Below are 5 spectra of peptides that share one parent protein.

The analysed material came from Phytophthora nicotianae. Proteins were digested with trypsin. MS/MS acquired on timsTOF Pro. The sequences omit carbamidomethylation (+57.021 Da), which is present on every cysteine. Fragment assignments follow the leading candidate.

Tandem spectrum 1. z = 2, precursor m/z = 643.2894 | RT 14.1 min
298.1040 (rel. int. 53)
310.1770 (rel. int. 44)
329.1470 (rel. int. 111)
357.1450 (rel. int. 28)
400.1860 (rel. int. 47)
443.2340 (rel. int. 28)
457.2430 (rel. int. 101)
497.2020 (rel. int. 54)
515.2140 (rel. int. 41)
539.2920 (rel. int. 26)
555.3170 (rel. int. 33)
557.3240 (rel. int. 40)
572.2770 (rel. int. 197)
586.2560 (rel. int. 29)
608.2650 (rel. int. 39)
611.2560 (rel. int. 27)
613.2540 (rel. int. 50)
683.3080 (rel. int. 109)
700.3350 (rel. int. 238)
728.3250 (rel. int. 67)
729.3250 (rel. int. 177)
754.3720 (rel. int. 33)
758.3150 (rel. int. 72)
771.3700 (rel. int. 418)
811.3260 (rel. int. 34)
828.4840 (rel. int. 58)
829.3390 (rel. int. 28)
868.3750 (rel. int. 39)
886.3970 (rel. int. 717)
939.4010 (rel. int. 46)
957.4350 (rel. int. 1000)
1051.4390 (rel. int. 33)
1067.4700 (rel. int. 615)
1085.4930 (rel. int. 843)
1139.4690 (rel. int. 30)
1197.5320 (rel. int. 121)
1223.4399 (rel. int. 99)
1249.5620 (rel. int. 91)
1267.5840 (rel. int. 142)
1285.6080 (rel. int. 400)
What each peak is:
y2 310.1770
b3 329.1470
b4 400.1860
y3 457.2430
b5-H2O 497.2020
b5 515.2140
y4 572.2770
b6 586.2560
y5-NH3 683.3080
y5 700.3350
y6 771.3700
b8-H2O 811.3260
b8 829.3390
y7-H2O 868.3750
y7 886.3970
y8 957.4350
y9-H2O 1067.4700
y9 1085.4930
b10 1139.4690
Candidate sequences:
  AEQADAQDFYK - 99%

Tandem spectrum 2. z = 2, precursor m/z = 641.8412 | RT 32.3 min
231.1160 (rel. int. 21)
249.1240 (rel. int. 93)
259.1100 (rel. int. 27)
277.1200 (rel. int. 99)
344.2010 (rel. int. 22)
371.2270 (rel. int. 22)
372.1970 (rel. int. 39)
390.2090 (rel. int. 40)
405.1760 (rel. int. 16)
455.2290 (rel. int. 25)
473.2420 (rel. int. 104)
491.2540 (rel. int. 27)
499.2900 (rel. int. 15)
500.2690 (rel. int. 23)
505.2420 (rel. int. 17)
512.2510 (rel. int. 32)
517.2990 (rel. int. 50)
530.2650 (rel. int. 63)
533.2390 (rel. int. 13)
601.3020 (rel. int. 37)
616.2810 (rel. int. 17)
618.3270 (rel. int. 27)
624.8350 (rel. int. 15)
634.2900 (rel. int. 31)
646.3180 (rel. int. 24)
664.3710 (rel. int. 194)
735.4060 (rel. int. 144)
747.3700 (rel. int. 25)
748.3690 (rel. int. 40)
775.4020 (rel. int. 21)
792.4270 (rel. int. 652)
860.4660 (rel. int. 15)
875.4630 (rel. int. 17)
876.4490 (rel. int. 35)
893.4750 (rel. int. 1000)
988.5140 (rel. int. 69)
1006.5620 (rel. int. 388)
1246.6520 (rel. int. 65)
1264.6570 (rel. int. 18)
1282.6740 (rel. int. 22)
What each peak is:
a2 249.1240
b2-H2O 259.1100
b2 277.1200
y3-H2O 371.2270
b3-H2O 372.1970
b3 390.2090
internal-FQE 405.1760
b4-H2O 473.2420
b4 491.2540
y4-H2O 499.2900
y4-NH3 500.2690
y4 517.2990
b5-H2O 530.2650
b6-H2O 601.3020
y5 664.3710
y6 735.4060
b7-H2O 748.3690
y7-NH3 775.4020
y7 792.4270
y8-H2O 875.4630
y8-NH3 876.4490
y8 893.4750
y9 1006.5620
prec 1282.6740
Candidate sequences:
  EFITGAFQELK - 99%

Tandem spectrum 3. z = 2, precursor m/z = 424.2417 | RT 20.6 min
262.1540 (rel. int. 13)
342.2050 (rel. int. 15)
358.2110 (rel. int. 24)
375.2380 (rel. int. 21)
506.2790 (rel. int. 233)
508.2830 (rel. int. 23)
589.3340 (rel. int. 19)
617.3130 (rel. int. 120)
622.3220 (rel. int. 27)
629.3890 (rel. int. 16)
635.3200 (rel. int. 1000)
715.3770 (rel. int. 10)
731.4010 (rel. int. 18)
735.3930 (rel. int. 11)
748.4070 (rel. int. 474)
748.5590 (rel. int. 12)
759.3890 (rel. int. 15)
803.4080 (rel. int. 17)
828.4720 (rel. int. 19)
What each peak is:
y2 262.1540
b3 342.2050
y3-NH3 358.2110
y3 375.2380
y4 506.2790
y5-H2O 617.3130
y5 635.3200
y6 748.4070
Candidate sequences:
  VLEMLSR - 99%

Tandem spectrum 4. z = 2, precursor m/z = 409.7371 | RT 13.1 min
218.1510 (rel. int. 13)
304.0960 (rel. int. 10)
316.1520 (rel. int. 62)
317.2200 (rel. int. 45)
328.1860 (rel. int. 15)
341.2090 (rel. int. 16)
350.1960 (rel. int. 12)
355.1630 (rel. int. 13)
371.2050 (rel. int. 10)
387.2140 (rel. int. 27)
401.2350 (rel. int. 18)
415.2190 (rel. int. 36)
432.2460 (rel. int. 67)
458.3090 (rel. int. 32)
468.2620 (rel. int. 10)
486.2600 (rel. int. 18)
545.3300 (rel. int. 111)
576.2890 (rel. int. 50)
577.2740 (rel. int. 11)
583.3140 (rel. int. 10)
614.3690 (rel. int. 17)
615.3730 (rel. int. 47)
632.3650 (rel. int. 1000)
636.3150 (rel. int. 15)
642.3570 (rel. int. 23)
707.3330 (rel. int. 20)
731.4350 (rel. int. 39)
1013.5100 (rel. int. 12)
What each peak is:
y2 218.1510
internal-SID 316.1520
y3 317.2200
internal-IDV 328.1860
y4-NH3 415.2190
y4 432.2460
y5 545.3300
b6-H2O 583.3140
y6 632.3650
y7 731.4350
Candidate sequences:
  SVSIDVAK - 99%

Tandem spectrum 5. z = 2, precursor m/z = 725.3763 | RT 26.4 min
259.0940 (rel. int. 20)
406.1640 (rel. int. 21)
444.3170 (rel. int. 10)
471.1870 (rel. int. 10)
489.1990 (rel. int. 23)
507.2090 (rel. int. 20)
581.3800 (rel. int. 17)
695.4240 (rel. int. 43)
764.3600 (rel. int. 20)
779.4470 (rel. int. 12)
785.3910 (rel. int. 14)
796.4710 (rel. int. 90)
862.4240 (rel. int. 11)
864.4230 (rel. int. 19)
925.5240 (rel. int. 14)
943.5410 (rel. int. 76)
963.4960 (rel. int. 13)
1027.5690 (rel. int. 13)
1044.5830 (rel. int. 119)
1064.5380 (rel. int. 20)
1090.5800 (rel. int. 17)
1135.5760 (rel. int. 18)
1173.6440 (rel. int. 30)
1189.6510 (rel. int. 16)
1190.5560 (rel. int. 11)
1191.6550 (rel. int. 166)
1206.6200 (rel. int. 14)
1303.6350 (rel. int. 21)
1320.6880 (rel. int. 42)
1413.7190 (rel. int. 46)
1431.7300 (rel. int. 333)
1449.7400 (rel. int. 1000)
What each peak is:
b2 259.0940
b3 406.1640
y4 444.3170
b4-H2O 489.1990
b4 507.2090
y5 581.3800
y6 695.4240
y7-NH3 779.4470
y7 796.4710
y8-H2O 925.5240
y8 943.5410
y9-NH3 1027.5690
y9 1044.5830
y10-H2O 1173.6440
b10 1190.5560
y10 1191.6550
b11 1303.6350
y11 1320.6880
prec 1449.7400
Candidate sequences:
  EEFTFTNHALLK - 99%

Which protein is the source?
Uridine kinase (AM587_10009335, W2JTM8).

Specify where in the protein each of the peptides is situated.
EEFTFTNHALLK (46-57), SVSIDVAK (105-112), AEQADAQDFYK (113-123), VLEMLSR (124-130), EFITGAFQELK (188-198).

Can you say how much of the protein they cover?
Sequence coverage: 49/210 residues, 23%.